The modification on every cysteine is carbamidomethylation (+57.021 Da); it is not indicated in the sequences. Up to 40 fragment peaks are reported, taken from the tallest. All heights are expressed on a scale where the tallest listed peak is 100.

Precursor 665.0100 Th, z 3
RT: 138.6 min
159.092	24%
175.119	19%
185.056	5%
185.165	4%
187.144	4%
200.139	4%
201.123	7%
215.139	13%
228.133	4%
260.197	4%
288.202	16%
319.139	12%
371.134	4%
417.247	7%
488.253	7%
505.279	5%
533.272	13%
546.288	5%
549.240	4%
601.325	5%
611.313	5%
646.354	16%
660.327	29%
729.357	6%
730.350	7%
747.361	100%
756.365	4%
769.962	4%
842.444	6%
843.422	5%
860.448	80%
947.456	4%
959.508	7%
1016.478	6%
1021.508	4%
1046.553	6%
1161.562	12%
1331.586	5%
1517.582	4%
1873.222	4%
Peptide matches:
1. LTGFNIWDSVLSNEEIR (90%)
Mods: none
Elemental formula: C89H137N23O29
Intensity explained: 86%
Bond coverage: 13 of 16
Source protein: Pentraxin-related protein PTX3 (PTX3, P26022)
Protein positions: 333-349
Species: Homo sapiens
Measured neutral mass: 1992.008 Da
Fragment assignments:
159.092	24% = imm(W)
175.119	19% = y1
185.056	5% = unassigned
185.165	4% = unassigned
187.144	4% = a2
200.139	4% = int NI-CO
201.123	7% = int LS
215.139	13% = b2
228.133	4% = int NI
260.197	4% = unassigned
288.202	16% = y2
319.139	12% = int GFN
371.134	4% = unassigned
417.247	7% = y3
488.253	7% = unassigned
505.279	5% = a5
533.272	13% = b5
546.288	5% = y4
549.240	4% = unassigned
601.325	5% = unassigned
611.313	5% = unassigned
646.354	16% = b6
660.327	29% = y5
729.357	6% = y6-H2O
730.350	7% = unassigned
747.361	100% = y6
756.365	4% = unassigned
769.962	4% = unassigned
842.444	6% = y7-H2O
843.422	5% = y7-NH3
860.448	80% = y7
947.456	4% = b8
959.508	7% = y8
1016.478	6% = b9-H2O
1021.508	4% = unassigned
1046.553	6% = y9
1161.562	12% = y10
1331.586	5% = unassigned
1517.582	4% = unassigned
1873.222	4% = unassigned

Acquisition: This one is from Homo sapiens. Recorded for this sample: material: monocyte culture supernatant (secretome); method: SDS-PAGE in-gel digest, nanoLC-MS/MS Q Exactive HCD, label-free. Proteolysis was carried out with trypsin. Precursors were fragmented using HCD.